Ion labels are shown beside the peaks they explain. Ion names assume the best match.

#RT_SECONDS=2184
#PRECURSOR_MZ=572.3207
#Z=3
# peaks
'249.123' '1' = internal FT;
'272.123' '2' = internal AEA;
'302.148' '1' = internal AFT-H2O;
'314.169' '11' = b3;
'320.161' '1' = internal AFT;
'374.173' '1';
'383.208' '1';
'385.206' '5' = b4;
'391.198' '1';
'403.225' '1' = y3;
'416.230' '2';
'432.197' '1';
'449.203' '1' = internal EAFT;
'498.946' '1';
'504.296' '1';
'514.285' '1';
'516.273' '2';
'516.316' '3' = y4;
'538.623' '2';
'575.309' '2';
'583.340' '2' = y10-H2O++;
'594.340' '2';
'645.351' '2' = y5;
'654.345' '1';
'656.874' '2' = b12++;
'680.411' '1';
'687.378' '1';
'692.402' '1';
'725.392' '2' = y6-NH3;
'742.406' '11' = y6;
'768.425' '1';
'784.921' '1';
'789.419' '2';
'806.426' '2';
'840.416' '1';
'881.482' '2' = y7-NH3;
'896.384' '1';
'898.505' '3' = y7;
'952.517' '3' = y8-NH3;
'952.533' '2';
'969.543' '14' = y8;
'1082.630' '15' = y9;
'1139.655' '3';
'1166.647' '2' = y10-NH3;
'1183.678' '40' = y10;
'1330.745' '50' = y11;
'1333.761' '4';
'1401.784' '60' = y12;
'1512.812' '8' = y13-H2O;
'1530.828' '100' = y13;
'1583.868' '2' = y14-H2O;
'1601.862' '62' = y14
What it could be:
  LAEAFTIARPEIVER (prob. 99%)
Modified residues: none
Molecular formula: C77H127N21O23
Precursor mass error: -0.6 ppm
Protein: Dual-specificity RNA methyltransferase RlmN (rlmN, B8GXM4)
Protein positions: 83-97
Protein's organism: Caulobacter vibrioides
Precursor neutral mass: 1713.940 Da

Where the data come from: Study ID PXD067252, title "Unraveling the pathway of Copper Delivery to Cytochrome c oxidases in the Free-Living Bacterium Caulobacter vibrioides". The sample comes from Caulobacter vibrioides NA1000. Sample conditions: strain: NA1000; material: whole cells. enzyme=trypsin. Acquisition was done on timsTOF Pro.